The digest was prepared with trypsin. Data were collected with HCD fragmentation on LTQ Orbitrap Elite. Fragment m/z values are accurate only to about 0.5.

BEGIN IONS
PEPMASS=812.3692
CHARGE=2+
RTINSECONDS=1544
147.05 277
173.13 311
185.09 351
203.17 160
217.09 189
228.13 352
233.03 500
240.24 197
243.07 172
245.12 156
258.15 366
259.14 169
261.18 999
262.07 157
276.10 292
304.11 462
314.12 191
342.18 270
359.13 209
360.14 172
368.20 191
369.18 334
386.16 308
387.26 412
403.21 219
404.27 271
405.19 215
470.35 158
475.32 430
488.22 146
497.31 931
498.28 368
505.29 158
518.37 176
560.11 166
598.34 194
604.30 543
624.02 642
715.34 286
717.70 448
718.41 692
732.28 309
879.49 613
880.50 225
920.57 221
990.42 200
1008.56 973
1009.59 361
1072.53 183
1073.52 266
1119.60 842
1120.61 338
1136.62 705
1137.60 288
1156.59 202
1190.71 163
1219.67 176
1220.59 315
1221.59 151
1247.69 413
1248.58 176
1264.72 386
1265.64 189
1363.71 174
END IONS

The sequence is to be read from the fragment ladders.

The precursor at m/z 812.3692, charge 2+, has a neutral mass of 1622.724 Da.

Beginning at water plus a proton (19.018), read the y ions from the C-terminus:
y1 147.05: +128.03 = K/Q
y2 276.10: +129.05 = E
y3 404.27: +128.17 = K/Q
y4 475.32: +71.05 = A
y5 604.30: +128.98 = E
y6 732.28: +127.98 = K/Q
y7 879.49: +147.21 = F
y8 1008.56: +129.07 = E
y9 1136.62: +128.06 = K/Q
y10 1264.72: +128.10 = K/Q
y11 1363.71: +98.99 = V
The gap from the last y ion to the whole peptide (MH+) is 260.02, which corresponds to possibly E + M, or F + L/I, or L/I + M(+15.99), or P + Y

Start at 1.007 (a proton) and follow the b series from the N-terminus:
b2 261.18: +260.17 = possibly E + M, or F + L/I, or L/I + M(+15.99), or P + Y
b4 488.22: +227.04 = possibly A + R, or K/Q + V, or L/I + N
b ion 1220.59: +732.37 = a gap that this step does not resolve
MH+ less water exceeds the last b ion by 385.13, corresponding to a gap that this step does not resolve

Sequence with mass gaps: [260.17 Da]V(K/Q)(K/Q)EF(K/Q)EA(K/Q)E(K/Q).

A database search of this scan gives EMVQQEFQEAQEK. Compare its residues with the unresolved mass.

EM weighs 260.083, for the gap of 260.17.
Peptide mass: 1622.725 Da (calculated).

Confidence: 99%
What each peak is: 147.05 [y1]; 276.10 [y2]; 404.27 [y3]; 475.32 [y4]; 604.30 [y5]; 732.28 [y6]; 879.49 [y7]; 1008.56 [y8]; 1136.62 [y9]; 1264.72 [y10]; 1363.71 [y11]; 261.18 [b2]; 488.22 [b4]; 1220.59 [b10]; 387.26 [y3-NH3]; 715.34 [y6-NH3]; 243.07 [b2-H2O]; 342.18 [b3-H2O]; 470.35 [b4-H2O]; 598.34 [b5-H2O]; 233.03 [a2]; 880.50 [y7 13C]; 1009.59 [y8 13C]; 1137.60 [y9 13C]; 1221.59 [b10 13C]; 1265.64 [y10 13C]